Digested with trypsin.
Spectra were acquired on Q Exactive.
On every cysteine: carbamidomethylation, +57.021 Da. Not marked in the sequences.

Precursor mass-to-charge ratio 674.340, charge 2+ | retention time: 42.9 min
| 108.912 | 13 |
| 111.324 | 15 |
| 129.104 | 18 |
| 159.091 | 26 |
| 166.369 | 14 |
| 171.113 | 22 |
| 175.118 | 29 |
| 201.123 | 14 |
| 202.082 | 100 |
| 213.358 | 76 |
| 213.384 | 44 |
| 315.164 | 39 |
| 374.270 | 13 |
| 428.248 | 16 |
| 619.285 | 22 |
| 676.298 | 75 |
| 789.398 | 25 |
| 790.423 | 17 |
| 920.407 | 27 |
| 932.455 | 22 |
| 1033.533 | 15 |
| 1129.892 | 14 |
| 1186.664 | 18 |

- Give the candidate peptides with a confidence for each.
  SNILMLGPTGCGK
Conf.: secure, 99%
Other contenders: none close

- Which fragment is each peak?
  619.285 = y6; 676.298 = y7; 789.398 = y8; 1033.533 = y10; 202.082 = b2; 315.164 = b3; 428.248 = b4; 171.113 = int(LG)